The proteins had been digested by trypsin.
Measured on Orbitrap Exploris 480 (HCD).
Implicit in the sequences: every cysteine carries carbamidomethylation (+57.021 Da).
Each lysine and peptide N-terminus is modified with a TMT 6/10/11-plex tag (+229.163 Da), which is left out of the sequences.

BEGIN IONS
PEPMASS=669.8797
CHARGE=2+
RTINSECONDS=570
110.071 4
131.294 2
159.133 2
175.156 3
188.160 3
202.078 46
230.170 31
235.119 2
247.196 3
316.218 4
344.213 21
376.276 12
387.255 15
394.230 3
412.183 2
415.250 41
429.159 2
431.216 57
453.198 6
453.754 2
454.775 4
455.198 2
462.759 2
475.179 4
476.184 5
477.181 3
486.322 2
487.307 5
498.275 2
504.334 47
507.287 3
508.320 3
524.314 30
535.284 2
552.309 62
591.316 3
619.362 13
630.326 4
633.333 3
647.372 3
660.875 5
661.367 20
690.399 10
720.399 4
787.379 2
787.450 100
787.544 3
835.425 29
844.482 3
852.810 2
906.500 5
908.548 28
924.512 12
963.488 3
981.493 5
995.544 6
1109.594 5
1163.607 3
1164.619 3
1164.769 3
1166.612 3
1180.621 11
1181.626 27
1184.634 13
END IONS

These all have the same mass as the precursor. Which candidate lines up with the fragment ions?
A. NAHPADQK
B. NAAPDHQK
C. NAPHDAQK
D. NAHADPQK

A = NAHPADQK.

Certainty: very strong
Peak annotations: 376.276 [y1], 504.334 [y2], 619.362 [y3], 690.399 [y4], 787.450 [y5], 394.230 [y5++], 924.512 [y6], 462.759 [y6++], 995.544 [y7], 498.275 [y7++], 344.213 [b1], 415.250 [b2], 552.309 [b3], 720.399 [b5], 835.425 [b6], 963.488 [b7], 486.322 [y2-H2O], 487.307 [y2-NH3], 906.500 [y6-H2O], 453.754 [y6-H2O++], 535.284 [b3-NH3], 316.218 [a1], 387.255 [a2], 524.314 [a3], 660.875 [precursor-H2O++], 661.367 [precursor-NH3++], 235.119 [int(HP)], 412.183 [int(PADQ)], 110.071 [immonium H], 230.170 [tag ion]